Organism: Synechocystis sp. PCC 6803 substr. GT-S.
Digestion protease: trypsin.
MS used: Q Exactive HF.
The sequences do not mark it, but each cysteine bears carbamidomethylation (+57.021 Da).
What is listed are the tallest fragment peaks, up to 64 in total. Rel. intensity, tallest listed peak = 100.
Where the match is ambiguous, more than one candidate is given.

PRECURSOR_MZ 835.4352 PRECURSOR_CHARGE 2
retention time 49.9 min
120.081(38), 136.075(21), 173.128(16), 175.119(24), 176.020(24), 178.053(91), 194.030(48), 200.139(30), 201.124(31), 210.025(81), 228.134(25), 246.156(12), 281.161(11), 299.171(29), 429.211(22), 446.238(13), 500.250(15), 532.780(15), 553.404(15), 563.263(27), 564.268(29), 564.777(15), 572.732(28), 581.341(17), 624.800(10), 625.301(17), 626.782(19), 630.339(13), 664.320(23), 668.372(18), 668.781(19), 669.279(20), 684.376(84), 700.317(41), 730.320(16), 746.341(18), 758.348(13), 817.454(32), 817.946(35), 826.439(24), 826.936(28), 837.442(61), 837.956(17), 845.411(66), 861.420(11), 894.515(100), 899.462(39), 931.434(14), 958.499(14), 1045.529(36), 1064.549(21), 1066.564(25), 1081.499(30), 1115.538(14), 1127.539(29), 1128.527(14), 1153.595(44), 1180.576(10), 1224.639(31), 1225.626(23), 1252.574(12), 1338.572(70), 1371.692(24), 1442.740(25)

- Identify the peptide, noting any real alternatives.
  QVAFASGDPIPQNVAR
Confidence: almost certain
Next best: none close

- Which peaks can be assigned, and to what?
  - 175.119: y1
- 246.156: y2
- 684.376: y6
- 894.515: y8
- 1066.564: y10
- 1153.595: y11
- 1224.639: y12
- 1371.692: y13
- 1442.740: y14
- 228.134: b2
- 299.171: b3
- 446.238: b4
- 281.161: b3-18
- 429.211: b4-17
- 500.250: b5-17
- 758.348: b8-18
- 200.139: a2
- 826.439: precursor-18^2
- 120.081: imm(F)
- 826.936: precursor-18^2 iso1

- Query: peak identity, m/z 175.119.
  The ion y1 accounts for m/z 175.119: the last residue (R), charge 1+.